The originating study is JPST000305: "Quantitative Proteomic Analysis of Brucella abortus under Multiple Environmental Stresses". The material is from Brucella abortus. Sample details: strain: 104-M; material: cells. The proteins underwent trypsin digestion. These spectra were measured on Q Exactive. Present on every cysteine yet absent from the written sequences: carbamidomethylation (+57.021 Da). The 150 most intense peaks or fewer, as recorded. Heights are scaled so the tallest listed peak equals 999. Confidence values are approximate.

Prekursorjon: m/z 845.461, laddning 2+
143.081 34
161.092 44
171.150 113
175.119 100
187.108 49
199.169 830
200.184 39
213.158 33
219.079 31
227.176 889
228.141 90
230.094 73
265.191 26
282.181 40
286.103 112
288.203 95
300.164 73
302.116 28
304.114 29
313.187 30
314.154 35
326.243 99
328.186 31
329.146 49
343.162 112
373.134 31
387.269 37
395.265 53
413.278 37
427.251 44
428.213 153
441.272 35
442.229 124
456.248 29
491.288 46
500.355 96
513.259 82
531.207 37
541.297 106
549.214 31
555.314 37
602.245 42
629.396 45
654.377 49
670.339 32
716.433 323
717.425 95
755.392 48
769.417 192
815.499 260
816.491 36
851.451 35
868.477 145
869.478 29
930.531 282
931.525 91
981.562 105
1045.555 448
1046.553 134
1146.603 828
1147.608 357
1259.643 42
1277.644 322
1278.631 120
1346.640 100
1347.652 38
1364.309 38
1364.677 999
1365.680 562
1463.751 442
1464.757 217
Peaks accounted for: 175.119 = y1 +R; 288.203 = y2 +L; 387.269 = y3 +V; 500.355 = y4 +L; 629.396 = y5 +E; 716.433 = y6 +S; 815.499 = y7 +V; 930.531 = y8 +D; 1045.555 = y9 +D; 1146.603 = y10 +T; 1277.644 = y11 +M; 1364.677 = y12 +S; 1463.751 = y13 +V; 227.176 = b2 +LL; 326.243 = b3 +V; 413.278 = b4 +S; 1259.643 = y11-H2O; 395.265 = b4-H2O; 187.108 = internal-VS; 213.158 = internal-LV; 219.079 = internal-SM; 1046.553 = y9 isotope; 1147.608 = y10 isotope; 1365.680 = y12 isotope; 1464.757 = y13 isotope
Sequence: LLVSMTDDVSELVLR 99%
PTMs: none; Theoretical neutral mass: 1688.9019 Da; Backbone bonds with an ion: 13 of 14; Source protein: Uncharacterized protein (BruAb1_1798, Q57B70); Species: Brucella abortus; Neutral mass: 1688.907 Da
Probable co-eluting peptide: VVNDIIDVISSESSAAA [z=2] - 161.092 = y2; 313.187 = b3; 428.213 = b4; 541.297 = b5; 868.477 = b8; 981.562 = b9